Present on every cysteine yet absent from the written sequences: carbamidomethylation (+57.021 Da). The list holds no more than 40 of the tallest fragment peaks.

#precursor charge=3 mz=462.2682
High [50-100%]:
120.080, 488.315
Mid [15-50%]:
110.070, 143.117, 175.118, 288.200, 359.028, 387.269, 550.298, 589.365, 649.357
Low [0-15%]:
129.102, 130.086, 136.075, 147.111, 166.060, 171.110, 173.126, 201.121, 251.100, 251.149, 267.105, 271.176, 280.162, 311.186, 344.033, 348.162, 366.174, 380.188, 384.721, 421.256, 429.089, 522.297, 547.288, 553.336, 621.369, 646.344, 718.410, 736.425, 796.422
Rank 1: GLIHEVFTTVLR, near certain, 99%
Calculated monoisotopic mass: 1383.7874 Da | Error: -3.4 ppm | Matched intensity: 82% | Bonds covered: 9 of 11 | From protein: FACT complex subunit SSRP1 (SSRP1, Q05153) | Residues: 318-329 | Measured neutral mass: 1383.783 Da
Peaks accounted for: 175.118 (y_1); 288.200 (y_2); 387.269 (y_3); 488.315 (y_4); 589.365 (y_5); 736.425 (y_6); 171.110 (b_2); 421.256 (b_4); 550.298 (b_5); 649.357 (b_6); 796.422 (b_7); 271.176 (y_2-NH3); 718.410 (y_6-H2O); 143.117 (a_2); 522.297 (a_5); 621.369 (a_6); 173.126 (int(TV-CO)); 201.121 (int(TV)); 251.149 (int(IH)); 267.105 (int(HE)); 348.162 (int(HEV-H2O)); 366.174 (int(HEV)); 380.188 (int(IHE)); 110.070 (imm(H)); 120.080 (imm(F))

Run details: The sample originates from Arabidopsis thaliana. Percoll-gradient nuclei isolation from seedlings; nuclear proteins stacked in SDS-PAGE gel, in-gel trypsin digestion; nanoAcquity nanoLC coupled to Q Exactive Plus, data-dependent acquisition, label-free XIC quantification (Proline). Sample conditions: strain: Col-0; material: seedling nuclei; time: 15-day-old seedlings; medium: MS medium with 1% sucrose; extract: nuclear protein extract. Digestion: trypsin. Spectrometer: Q Exactive Plus.